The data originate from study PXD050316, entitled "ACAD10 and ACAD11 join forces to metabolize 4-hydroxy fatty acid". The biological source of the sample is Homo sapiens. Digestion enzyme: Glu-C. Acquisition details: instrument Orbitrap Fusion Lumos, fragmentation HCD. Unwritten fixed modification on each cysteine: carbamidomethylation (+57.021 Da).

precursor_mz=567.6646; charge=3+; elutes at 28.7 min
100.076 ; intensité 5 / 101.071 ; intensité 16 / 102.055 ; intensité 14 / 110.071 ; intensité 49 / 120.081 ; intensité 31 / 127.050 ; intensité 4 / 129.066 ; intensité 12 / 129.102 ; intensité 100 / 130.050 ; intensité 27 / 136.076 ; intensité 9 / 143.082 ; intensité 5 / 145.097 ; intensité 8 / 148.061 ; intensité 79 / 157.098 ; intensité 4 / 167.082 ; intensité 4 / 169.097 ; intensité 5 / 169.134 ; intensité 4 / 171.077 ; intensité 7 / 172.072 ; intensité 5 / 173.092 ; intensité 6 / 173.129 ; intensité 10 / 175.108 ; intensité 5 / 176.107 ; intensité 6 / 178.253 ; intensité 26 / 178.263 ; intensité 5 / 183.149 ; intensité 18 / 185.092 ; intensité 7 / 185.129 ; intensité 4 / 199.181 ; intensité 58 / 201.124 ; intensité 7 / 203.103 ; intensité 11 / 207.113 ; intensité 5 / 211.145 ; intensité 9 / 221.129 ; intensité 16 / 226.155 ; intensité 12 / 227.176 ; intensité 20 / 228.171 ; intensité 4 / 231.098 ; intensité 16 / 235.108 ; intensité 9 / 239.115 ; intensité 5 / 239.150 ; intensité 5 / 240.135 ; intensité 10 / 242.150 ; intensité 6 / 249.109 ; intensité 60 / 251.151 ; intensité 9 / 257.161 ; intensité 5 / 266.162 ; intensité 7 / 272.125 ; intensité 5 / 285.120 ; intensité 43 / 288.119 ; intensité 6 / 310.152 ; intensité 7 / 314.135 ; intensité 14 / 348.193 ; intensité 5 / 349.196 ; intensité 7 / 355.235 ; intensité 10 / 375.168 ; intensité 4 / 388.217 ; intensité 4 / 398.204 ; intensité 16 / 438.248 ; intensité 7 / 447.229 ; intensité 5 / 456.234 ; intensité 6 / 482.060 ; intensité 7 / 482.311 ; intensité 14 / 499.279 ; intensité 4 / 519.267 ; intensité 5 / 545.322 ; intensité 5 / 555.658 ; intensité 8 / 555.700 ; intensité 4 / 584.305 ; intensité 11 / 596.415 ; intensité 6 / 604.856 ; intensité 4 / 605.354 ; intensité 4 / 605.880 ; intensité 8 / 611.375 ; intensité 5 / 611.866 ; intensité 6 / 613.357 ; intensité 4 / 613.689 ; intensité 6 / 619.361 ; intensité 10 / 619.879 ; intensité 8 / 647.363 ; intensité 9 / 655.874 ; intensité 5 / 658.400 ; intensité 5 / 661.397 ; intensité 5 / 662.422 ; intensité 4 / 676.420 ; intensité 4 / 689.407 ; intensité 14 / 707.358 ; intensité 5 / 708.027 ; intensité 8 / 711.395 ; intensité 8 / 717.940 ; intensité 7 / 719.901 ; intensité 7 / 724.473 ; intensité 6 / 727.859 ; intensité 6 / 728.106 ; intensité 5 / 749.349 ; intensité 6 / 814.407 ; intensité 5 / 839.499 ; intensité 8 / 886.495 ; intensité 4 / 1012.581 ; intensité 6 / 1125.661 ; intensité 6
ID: IIQKLQDKATVLTTE, probability 99%
PTMs: none
Formula: C75H133N19O25
Precursor error: -0.0 ppm
Bonds covered: 9 of 14
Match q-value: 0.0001
From protein: Pre-mRNA-processing factor 19 (PRPF19, Q9UMS4)
Residues: 172-186
Order not fixed by the main ion series: K4-L5, K8-V11
Matched peaks:
imm Q: 101.071
imm E: 102.055
y1-H2O: 130.050
y1: 148.061
a2: 199.181
b2: 227.176
y2-H2O: 231.098
y2: 249.109
b3: 355.235
b5: 596.415
b11++: 619.879
b12++: 676.420
b13-H2O++: 717.940
b6: 724.473
b7: 839.499